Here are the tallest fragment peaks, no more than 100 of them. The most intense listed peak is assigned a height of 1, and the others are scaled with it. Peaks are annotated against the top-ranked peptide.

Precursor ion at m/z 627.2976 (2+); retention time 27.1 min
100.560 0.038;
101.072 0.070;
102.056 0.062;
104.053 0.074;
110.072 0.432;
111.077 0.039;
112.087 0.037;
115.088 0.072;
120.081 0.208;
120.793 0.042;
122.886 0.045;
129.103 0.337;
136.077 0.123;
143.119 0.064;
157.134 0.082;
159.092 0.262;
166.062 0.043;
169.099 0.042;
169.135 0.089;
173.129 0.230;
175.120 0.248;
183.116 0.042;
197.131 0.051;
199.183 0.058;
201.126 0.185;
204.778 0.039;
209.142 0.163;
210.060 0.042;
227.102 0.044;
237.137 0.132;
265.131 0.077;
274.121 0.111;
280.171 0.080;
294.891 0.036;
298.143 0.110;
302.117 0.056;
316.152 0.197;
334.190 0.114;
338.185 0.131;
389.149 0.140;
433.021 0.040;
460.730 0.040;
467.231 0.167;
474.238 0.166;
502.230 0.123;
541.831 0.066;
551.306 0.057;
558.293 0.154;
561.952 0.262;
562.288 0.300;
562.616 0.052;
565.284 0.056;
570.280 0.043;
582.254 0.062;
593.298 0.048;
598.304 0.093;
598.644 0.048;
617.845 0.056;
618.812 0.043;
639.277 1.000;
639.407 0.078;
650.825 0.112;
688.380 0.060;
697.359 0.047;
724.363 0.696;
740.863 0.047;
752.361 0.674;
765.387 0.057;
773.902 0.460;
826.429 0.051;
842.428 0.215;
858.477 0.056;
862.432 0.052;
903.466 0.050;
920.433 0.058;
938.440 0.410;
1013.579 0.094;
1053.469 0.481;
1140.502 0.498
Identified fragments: 175.120 is y1 +R, 338.185 is y2 +Y, 467.231 is y3 +E, 582.254 is y4 +D, 639.277 is y5 +G, 752.361 is y6 +L, 938.440 is y7 +W, 1053.469 is y8 +D, 1140.502 is y9 +S, 201.126 is b2 +IS, 316.152 is b3 +D, 502.230 is b4 +W, 920.433 is y7-H2O, 183.116 is b2-H2O, 298.143 is b3-H2O, 173.129 is a2, 474.238 is a4, 274.121 is int(DW-CO), 302.117 is int(DW), 389.149 is int(SDW), 102.056 is imm E, 112.087 is imm R-NH3, 136.077 is imm Y, 159.092 is imm W
Putative peptide: ISDWLGDEYR
Conf.: 99%
Modified residues: none
Molecular formula: C56H80N14O19
Theoretical neutral mass: 1252.5724 Da
Error: +6.6 ppm
Cleavages seen: 9 of 9
Precursor neutral mass: 1252.581 Da
Order not fixed by the main ion series: none

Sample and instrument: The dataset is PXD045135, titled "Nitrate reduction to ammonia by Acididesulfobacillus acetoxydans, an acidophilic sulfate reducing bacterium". This one is from Acididesulfobacillus acetoxydans. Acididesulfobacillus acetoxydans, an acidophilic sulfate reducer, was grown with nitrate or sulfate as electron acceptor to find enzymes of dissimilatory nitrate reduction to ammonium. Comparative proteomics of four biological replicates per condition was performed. Experimental condition: strain: DSM 29876; material: cells; medium: anoxic basal medium with glycerol and yeast extract; time: mid-exponential phase; treatment: nitrate as electron acceptor (20 mM nitrate). The proteins had been digested by trypsin. The spectra come from Orbitrap Exploris 480, and fragmentation was by HCD.